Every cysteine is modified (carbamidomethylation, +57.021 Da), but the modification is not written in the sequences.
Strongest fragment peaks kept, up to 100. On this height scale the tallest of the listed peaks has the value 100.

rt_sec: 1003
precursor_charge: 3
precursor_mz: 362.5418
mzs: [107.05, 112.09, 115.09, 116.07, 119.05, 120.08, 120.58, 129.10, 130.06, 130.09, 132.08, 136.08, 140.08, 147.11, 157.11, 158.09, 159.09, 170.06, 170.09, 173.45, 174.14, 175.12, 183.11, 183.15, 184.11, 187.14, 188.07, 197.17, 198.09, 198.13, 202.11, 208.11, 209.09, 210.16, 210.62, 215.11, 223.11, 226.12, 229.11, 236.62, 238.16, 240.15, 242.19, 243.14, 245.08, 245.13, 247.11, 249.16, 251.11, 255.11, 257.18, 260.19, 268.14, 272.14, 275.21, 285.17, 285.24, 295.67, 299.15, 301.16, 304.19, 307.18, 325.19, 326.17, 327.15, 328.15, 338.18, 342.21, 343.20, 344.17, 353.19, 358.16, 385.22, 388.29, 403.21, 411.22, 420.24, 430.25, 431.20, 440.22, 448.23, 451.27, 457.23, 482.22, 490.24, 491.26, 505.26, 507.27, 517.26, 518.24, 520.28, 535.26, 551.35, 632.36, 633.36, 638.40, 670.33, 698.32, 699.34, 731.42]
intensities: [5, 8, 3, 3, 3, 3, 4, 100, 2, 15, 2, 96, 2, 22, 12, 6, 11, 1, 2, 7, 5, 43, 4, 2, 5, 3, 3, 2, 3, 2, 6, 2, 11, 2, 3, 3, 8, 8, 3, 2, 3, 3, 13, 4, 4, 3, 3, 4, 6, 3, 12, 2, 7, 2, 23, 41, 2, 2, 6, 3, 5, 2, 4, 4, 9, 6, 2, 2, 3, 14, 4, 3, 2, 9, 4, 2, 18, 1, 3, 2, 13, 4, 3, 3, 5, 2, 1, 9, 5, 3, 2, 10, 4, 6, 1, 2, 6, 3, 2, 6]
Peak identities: 112.09 -> imm R-NH3, 129.10 -> y1-H2O, 130.09 -> y1-NH3, 136.08 -> imm Y, 147.11 -> y1, 257.18 -> a2, 268.14 -> b2-NH3, 275.21 -> y2, 285.17 -> b2, 388.29 -> y3, 420.24 -> a3, 431.20 -> b3-NH3, 448.23 -> b3, 507.27 -> a4, 517.26 -> b4-H2O, 518.24 -> b4-NH3, 535.26 -> b4, 551.35 -> y4, 638.40 -> y5, 670.33 -> a5, 698.32 -> b5
Possible peptides:
- RQYSYLKK, probability 99%
Elemental formula: C50H80N14O13
Monoisotopic mass: 1084.6029 Da
Mass error: +0.6 ppm
Share of listed intensity explained: 54%
Backbone bonds with an ion: 6 of 7
Species: Fusobacterium nucleatum
Measured neutral mass: 1084.604 Da

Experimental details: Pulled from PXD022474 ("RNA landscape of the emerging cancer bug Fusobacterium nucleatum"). The sample analysed here came from Fusobacterium nucleatum subsp. nucleatum ATCC 23726. Proteins were digested with trypsin. Measured on Orbitrap Fusion (HCD).